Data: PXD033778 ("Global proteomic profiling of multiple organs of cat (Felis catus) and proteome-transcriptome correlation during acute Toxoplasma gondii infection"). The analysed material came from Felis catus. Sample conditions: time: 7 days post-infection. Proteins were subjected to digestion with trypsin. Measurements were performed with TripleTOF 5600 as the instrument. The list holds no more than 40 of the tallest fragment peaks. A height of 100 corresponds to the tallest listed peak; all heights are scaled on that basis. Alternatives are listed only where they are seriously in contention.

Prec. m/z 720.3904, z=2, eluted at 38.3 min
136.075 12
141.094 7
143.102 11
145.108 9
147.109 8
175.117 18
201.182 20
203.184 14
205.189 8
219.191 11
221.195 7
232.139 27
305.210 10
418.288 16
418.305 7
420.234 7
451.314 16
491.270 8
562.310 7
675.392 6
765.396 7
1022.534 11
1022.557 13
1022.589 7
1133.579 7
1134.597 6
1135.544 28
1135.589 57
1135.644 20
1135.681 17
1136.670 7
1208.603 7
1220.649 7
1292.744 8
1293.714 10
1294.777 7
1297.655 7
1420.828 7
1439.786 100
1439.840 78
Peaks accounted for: immonium Y 136.075; y1 175.117; y2 232.139; tag ion 305.210; b2 491.270; b3 562.310; b4 675.392; y7 765.396
Rank 1: [+304.2054]-GEALAAYLDGR (very likely, 90%)
PTMs: an iTRAQ 8-plex tag on the N-terminus
Formula: C56[13C]7H102N17[15N]O20
Theoretical neutral mass: 1438.7723 Da
Precursor mass error: -4.2 ppm
Explained intensity: 15%
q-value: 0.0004
Species: Felis catus
Precursor neutral mass: 1438.766 Da